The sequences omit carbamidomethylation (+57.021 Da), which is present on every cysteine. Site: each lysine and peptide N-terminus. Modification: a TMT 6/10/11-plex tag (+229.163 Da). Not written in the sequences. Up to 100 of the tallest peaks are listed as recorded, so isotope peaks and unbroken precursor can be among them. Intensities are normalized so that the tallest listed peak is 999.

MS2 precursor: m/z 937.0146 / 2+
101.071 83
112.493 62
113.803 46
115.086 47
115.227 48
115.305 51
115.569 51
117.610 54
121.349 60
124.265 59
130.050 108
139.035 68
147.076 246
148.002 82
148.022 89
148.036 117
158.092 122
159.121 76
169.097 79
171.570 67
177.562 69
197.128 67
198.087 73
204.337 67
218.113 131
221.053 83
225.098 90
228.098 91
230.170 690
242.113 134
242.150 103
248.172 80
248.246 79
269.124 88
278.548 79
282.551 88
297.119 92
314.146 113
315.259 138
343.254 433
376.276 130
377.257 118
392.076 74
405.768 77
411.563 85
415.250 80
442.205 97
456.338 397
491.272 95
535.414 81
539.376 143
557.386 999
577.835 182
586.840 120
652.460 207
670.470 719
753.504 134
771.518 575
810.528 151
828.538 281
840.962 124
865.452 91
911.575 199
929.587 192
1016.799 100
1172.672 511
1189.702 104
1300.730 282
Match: IITITGTQDQIQNAQ
How sure: 0.99
Not ruled out: none
Explained intensity: 63%
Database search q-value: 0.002
Protein match: Heterogeneous nuclear ribonucleoprotein K (Hnrnpk, P61979)
Protein positions: 434-448
Organism: Mus musculus
Observed mass: 1872.015 Da
Cleavage: one end was not made by the enzyme
Order taken from the database: Q8-D9, I11-N13
Assignments:
- y1, 147.08
- y2, 218.11
- b1, 343.25
- b2, 456.34
- b3, 557.39
- b4, 670.47
- b5, 771.52
- b6, 828.54
- b7, 929.59
- b9, 1172.67
- b10, 1300.73
- y3-H2O, 314.15
- y4-H2O, 442.21
- b3-H2O, 539.38
- b4-H2O, 652.46
- b5-H2O, 753.50
- b6-H2O, 810.53
- b7-H2O, 911.58
- a1, 315.26
- internal QI, 242.15
- immonium Q, 101.07
- intact tag, 230.17

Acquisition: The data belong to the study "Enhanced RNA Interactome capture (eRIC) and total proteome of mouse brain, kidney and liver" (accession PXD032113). Sampled organism(s): Mus musculus. Experimental condition: strain: C57BL/6J; genotype: wild type. Proteins were cut into peptides with trypsin. Data acquired on Orbitrap Fusion Lumos.